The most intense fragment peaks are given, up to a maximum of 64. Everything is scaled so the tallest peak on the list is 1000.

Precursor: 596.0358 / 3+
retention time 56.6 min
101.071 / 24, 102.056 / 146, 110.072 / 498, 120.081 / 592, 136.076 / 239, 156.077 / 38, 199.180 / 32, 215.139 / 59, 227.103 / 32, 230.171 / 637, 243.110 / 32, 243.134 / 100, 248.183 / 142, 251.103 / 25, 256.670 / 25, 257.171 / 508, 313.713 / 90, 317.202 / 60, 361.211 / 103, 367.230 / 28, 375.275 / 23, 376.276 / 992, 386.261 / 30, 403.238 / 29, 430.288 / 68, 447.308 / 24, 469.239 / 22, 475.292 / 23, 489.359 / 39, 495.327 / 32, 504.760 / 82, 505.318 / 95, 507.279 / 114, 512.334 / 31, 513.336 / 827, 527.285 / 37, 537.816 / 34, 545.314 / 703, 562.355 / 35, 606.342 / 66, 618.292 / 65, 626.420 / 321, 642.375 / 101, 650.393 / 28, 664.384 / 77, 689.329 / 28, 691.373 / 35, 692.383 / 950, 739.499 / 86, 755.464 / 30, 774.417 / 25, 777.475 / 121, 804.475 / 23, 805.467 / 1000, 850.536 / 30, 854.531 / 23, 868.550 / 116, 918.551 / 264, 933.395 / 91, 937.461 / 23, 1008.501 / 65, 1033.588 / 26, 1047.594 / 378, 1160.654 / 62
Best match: [TMT6plex]-SLDFLIELLHK[TMT6plex]
P(correct): 99%
Modified residues: a TMT 6/10/11-plex tag on the N-terminus and a TMT 6/10/11-plex tag on K11; Theoretical neutral mass: 1785.0806 Da; Precursor mass error: +2.8 ppm; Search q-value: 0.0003; From protein: Dynactin subunit 1 (DCTN1, Q14203); Location: 698-708; Protein's organism: Homo sapiens; Measured neutral mass: 1785.086 Da; Residues the ladder does not order: none
Fragment annotation:
101.071 / 24 "?", 102.056 / 146 "Imm-E", 110.072 / 498 "Imm-H", 120.081 / 592 "Imm-F", 136.076 / 239 "?", 156.077 / 38 "?", 199.180 / 32 "?", 215.139 / 59 "IE-CO internal", 227.103 / 32 "?", 230.171 / 637 "tag ion", 243.110 / 32 "?", 243.134 / 100 "IE internal", 248.183 / 142 "?", 251.103 / 25 "?", 256.670 / 25 "?", 257.171 / 508 "y2^2", 313.713 / 90 "y3^2", 317.202 / 60 "b1", 361.211 / 103 "?", 367.230 / 28 "?", 375.275 / 23 "?", 376.276 / 992 "y1", 386.261 / 30 "?", 403.238 / 29 "?", 430.288 / 68 "b2", 447.308 / 24 "?", 469.239 / 22 "?", 475.292 / 23 "?", 489.359 / 39 "?", 495.327 / 32 "y2-H2O", 504.760 / 82 "?", 505.318 / 95 "?", 507.279 / 114 "?", 512.334 / 31 "?", 513.336 / 827 "y2", 527.285 / 37 "?", 537.816 / 34 "?", 545.314 / 703 "b3", 562.355 / 35 "?", 606.342 / 66 "?", 618.292 / 65 "?", 626.420 / 321 "y3", 642.375 / 101 "?", 650.393 / 28 "?", 664.384 / 77 "a4", 689.329 / 28 "?", 691.373 / 35 "?", 692.383 / 950 "b4", 739.499 / 86 "y4", 755.464 / 30 "?", 774.417 / 25 "?", 777.475 / 121 "a5", 804.475 / 23 "?", 805.467 / 1000 "b5", 850.536 / 30 "y5-H2O", 854.531 / 23 "?", 868.550 / 116 "y5", 918.551 / 264 "b6", 933.395 / 91 "?", 937.461 / 23 "?", 1008.501 / 65 "?", 1033.588 / 26 "?", 1047.594 / 378 "b7", 1160.654 / 62 "?"

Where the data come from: Taxon: Homo sapiens. Sample details: run type: fraction series; material: synovial tissue; mixed groups: rheumatoid arthritis pools and osteoarthritis pools; extract: high pH reversed-phase peptide fraction. Digestion was done with trypsin. Fragmentation: HCD; instrument: Q Exactive.